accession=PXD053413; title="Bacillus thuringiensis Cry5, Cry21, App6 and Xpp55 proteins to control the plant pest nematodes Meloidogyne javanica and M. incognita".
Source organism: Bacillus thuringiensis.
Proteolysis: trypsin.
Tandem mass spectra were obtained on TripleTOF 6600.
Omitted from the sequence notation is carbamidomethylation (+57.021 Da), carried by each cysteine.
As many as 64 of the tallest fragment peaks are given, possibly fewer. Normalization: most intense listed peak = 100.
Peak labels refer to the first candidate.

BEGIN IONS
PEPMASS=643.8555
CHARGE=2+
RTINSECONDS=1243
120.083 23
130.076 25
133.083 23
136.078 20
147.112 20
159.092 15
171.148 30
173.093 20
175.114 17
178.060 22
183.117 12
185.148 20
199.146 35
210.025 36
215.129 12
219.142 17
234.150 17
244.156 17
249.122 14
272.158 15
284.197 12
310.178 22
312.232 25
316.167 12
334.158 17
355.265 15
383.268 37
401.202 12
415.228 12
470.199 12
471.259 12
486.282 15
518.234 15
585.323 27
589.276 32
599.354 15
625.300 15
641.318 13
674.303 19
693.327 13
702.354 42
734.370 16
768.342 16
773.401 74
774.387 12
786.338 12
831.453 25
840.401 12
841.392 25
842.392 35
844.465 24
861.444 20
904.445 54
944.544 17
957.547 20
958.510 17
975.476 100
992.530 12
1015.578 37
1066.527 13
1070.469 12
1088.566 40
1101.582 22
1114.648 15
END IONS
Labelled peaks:
y_9 975.476
y_7 773.401
y_8 904.445
y_6 702.354
y_10 1088.566
b_4 383.268
b_2 199.146
y_5 589.276
a_2 171.148
b_3 312.232
y_1 147.112
y_4 518.234
int VIA 284.197
Best match: VVIAMALACNPK 90%
Formula: C56H99N15O15S2; Theoretical neutral mass: 1285.6886 Da; Matched intensity: 36%; Bonds covered: 8 of 11; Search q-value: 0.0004